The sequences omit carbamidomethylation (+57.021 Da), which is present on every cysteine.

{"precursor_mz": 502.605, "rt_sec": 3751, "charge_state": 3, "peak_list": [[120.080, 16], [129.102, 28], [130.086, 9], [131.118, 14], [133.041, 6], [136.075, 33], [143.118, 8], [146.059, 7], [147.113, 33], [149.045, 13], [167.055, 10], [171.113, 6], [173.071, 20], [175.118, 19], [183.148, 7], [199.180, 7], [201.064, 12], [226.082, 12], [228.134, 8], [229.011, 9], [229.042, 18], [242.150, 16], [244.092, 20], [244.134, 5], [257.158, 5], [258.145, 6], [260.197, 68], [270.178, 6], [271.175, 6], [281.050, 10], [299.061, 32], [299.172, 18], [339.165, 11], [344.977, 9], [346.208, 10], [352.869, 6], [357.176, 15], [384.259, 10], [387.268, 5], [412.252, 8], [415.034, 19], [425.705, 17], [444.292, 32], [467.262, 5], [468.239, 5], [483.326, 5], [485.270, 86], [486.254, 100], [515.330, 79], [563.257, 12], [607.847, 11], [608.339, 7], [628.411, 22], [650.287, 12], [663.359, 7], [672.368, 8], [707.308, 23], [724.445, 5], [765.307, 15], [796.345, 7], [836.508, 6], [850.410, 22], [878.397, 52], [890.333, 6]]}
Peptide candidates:
* YQDRDSLIAGVIR: confident
PTMs: none | Formula: C65H108N20O21 | Explained intensity: 29% | Backbone bonds with an ion: 8 of 12 | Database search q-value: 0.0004 | Protein: TBC1 domain family member 17 (TBC1D17, Q9HA65) | Location: 24-36 | Taxon: Homo sapiens | Neutral mass: 1504.793 Da
Fragment ions: [(136.075, "Y immonium"), (175.118, "y1"), (228.134, "internal AGV"), (242.150, "internal IAG"), (270.178, "internal GVI"), (271.175, "y2-NH3"), (387.268, "y3"), (444.292, "y4"), (515.330, "y5"), (563.257, "b4"), (607.847, "y11^2"), (628.411, "y6"), (663.359, "y12-NH3^2"), (765.307, "b6"), (878.397, "b7")]

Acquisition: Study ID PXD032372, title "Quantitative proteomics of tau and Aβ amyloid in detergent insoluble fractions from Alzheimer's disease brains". Taxonomy: Homo sapiens. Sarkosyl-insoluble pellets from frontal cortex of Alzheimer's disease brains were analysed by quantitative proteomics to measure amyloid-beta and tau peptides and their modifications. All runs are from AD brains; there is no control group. Conditions of this sample: material: frontal cortex; clinical group: Alzheimer's disease. The protease here was trypsin. Instrument: Orbitrap Eclipse, HCD.